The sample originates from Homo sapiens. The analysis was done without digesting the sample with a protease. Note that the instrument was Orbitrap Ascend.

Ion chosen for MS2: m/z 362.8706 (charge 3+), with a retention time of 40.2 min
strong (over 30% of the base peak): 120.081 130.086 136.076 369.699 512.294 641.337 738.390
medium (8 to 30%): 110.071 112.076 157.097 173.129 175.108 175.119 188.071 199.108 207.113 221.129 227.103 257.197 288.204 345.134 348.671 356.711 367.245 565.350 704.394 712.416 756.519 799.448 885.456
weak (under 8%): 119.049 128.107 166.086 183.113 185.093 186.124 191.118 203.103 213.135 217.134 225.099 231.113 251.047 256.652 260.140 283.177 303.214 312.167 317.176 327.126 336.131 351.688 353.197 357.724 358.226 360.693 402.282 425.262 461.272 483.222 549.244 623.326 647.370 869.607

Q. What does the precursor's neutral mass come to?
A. Mass (neutral) 1085.590 Da, computed as (m/z − 1.00728) × 3.

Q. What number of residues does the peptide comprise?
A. Its length is 9 residues.

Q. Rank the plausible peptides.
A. {"TVSSFYVKR": "99%"}

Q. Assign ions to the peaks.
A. imm(F) 120.081; imm(Y) 136.076; a2 173.129; y1 175.119; b2-H2O 183.113; y4^2 283.177; y2 303.214; y5^2 356.711; y3 402.282; y4 565.350; y5 712.416; y6 799.448
Apparently also in the isolation window: TTFPESHLR (3+, m/z 363.19): b2 203.103; y2 288.204; y3 425.262; y4 512.294; y5 641.337; y6 738.390; y7 885.456